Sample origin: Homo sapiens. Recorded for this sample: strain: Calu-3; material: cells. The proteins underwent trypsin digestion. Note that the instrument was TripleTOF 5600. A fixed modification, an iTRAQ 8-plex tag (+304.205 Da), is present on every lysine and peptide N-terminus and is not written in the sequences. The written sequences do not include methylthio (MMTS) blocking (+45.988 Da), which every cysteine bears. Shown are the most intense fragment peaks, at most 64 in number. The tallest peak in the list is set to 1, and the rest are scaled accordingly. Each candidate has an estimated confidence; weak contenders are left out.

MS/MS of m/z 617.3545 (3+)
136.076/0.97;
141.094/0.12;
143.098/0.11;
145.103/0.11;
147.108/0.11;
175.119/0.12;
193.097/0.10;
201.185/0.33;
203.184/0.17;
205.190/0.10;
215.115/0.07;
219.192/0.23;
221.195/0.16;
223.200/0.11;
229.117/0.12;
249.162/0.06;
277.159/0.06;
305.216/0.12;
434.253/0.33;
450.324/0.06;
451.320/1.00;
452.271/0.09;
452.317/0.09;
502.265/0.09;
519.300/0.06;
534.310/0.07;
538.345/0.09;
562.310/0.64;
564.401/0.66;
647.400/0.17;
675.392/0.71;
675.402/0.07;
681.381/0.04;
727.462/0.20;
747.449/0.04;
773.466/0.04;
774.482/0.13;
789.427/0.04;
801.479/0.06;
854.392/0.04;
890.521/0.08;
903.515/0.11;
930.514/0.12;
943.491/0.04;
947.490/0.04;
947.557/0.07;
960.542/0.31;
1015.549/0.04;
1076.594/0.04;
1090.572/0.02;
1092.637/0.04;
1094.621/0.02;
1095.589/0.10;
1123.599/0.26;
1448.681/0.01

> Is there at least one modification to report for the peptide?
No.

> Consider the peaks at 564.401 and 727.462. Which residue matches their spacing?
Peak-to-peak difference 163.061; matches tyrosine (Y), residue mass 163.063.

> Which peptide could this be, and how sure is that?
1. EQIVEGYYLK - 99%

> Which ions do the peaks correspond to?
imm Y = 136.076 | int VE = 229.117 | cleaved tag = 305.216 | b1+ = 434.253 | y1+ = 451.320 | a2+ = 534.310 | b2+ = 562.310 | y2+ = 564.401 | a3+ = 647.400 | b3+ = 675.402 | y3+ = 727.462 | y4+ = 890.521 | b5+ = 903.515 | y5-NH3+ = 930.514 | b6-NH3+ = 943.491 | y5+ = 947.557 | b6+ = 960.542 | y6+ = 1076.594 | b7+ = 1123.599

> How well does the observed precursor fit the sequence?
A theoretical m/z of 617.3555 puts the error at -1.6 ppm.